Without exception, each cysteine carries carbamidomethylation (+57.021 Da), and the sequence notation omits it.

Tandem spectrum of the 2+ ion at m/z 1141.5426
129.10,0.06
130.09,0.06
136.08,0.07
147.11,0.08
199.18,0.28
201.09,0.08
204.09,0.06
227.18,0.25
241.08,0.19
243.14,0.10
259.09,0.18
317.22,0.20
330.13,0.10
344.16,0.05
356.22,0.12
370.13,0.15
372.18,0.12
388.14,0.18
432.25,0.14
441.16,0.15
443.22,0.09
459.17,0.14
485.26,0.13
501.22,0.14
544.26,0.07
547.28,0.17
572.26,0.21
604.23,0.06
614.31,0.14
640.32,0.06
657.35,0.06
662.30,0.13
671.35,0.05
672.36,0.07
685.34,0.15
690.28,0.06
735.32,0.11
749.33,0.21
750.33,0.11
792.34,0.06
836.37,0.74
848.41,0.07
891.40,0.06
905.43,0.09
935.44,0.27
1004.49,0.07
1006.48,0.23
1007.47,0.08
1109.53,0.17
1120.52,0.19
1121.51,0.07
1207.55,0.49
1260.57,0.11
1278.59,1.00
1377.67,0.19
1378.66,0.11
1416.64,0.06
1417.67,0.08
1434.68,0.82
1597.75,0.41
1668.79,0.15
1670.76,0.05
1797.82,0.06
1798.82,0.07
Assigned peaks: 147.11: y1, 317.22: y3, 432.25: y4, 547.28: y5, 662.30: y6, 749.33: y7, 836.37: y8, 935.44: y9, 1006.48: y10, 1120.52: y11, 1207.55: y12, 1278.59: y13, 1377.67: y14, 1434.68: y15, 1597.75: y16, 1668.79: y17, 1797.82: y18, 227.18: b2, 356.22: b3, 485.26: b4, 614.31: b5, 685.34: b6, 848.41: b7, 905.43: b8, 1004.49: b9, 129.10: y1-H2O, 130.09: y1-NH3, 1260.57: y13-H2O, 1417.67: y15-NH3, 199.18: a2, 657.35: a6, 201.09: int. EA, 241.08: int. EE-H2O, 243.14: int. IE, 259.09: int. EE, 330.13: int. EEA, 344.16: int. ASNA, 370.13: int. EEE-H2O, 372.18: int. IEE, 388.14: int. EEE, 501.22: int. IEEE, 136.08: imm(Y), 1798.82: y18 13C
Putative peptide: LIEEEAYGVASNAVSSDDDGIK
Estimated confidence: near certain
PTMs: none | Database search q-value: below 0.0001 | Observed mass: 2281.071 Da | Residues whose order the peaks leave open: G20-I21

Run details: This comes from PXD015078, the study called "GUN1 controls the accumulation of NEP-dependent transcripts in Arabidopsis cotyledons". organism=Arabidopsis thaliana. Enzyme used for proteolysis: trypsin. Tandem mass spectra were obtained on Q Exactive.